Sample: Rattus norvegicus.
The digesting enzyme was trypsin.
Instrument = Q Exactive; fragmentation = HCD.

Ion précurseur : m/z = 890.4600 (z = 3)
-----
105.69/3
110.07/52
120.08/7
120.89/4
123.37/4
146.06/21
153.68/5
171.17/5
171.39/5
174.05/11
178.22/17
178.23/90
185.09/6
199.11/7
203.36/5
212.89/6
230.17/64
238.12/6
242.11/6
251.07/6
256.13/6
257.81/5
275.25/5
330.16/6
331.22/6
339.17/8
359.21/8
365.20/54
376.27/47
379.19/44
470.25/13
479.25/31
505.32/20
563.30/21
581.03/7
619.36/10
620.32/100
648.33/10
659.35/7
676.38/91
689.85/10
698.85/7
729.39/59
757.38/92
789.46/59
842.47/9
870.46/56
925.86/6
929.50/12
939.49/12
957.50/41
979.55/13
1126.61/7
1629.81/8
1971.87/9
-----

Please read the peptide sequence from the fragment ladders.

The precursor at m/z 890.4600 with charge 3+ has a neutral mass of 2668.358 Da.

y series (read from the C-terminus; start 19.018, water plus a proton):
y1 376.27: +357.25 = K(+229.16)
y2 505.32: +129.05 = E
y3 619.36: +114.04 = N
y4 676.38: +57.02 = G
y5 789.46: +113.08 = L/I
y6 979.55: +190.09 = W(+3.99)
y7 1126.61: +147.06 = F
Whole peptide (MH+) minus the last y ion: 1542.76 = a stretch that the mass alone does not identify

b ladder, starting at 1.007 for a proton, read from the N-terminus:
b1 359.21: +358.20 = E with the terminal +229.16
b3 563.30: +204.09 = a gap (could be F + G, in either order)
b4 620.32: +57.02 = G
b5 757.38: +137.06 = H
b6 870.46: +113.08 = L/I
b7 957.50: +87.04 = S

Joining the ladders at b 957.50 and y 1126.61: 586.26 = a stretch that the mass alone does not identify

So far the sequence reads (tmt)-E(204.09 Da)GHLS(586.26 Da)FW(kyn)LGNEK(tmt), with masses in place of the unread parts. I and L are not distinguished.

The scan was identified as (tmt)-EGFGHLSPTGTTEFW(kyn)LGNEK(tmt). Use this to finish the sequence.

The gap of 204.09 is GF, calculated 204.090.
The gap of 586.26 is PTGTTE, calculated 586.260.
The whole peptide comes to 2668.354 Da, against 2668.358 measured.

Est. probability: 90%
Interpreted peaks:
110.07	immonium H
120.08	immonium F
185.09	SP internal
199.11	PT internal
230.17	tag ion
238.12	PTG-H2O internal
256.13	PTG internal
331.22	a1
359.21	b1
376.27	y1
379.19	b5²⁺
470.25	b7-H2O²⁺
479.25	b7²⁺
505.32	y2
563.30	b3
619.36	y3
620.32	b4
648.33	b11-H2O²⁺
659.35	y4-NH3
676.38	y4
698.85	b12-H2O²⁺
729.39	y10²⁺
757.38	b5
789.46	y5
842.47	a6
870.46	b6
929.50	a7
939.49	b7-H2O
957.50	b7
979.55	y6
1126.61	y7